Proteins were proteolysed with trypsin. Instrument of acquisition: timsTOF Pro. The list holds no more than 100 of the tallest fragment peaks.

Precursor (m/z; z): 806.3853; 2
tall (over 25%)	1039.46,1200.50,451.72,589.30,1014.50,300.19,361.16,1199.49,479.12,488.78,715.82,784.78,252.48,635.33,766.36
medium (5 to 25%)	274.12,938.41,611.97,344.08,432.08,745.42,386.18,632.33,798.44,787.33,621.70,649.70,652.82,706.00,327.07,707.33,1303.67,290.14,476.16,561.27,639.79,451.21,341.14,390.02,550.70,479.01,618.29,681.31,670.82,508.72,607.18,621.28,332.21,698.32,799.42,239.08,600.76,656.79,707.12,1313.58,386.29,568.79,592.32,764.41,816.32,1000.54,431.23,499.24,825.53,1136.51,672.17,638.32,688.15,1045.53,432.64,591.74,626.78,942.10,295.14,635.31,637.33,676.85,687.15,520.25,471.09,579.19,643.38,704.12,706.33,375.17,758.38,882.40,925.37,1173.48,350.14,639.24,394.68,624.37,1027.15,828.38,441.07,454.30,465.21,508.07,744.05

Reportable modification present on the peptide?
Yes. Reportable: carbamidomethylation on C5.

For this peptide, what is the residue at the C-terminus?
Arginine, written R.

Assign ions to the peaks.
b3 (300.19) | y7-NH3^2 (375.17) | y4 (431.23) | y5-NH3 (561.27) | y6-NH3 (618.29) | y6 (635.33) | y12^2 (656.79) | y13^2 (706.33) | y7 (766.36) | y9 (938.41) | y10 (1039.46) | y11 (1199.49)

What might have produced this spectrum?
TVVLC(+57.02)TGDMGFGAQR
Reliability: confident
Next best: nothing close

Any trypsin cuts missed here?
Zero.

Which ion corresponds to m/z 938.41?
That peak, m/z 938.41, is y9: the last 9 residues (GDMGFGAQR), charge 1+.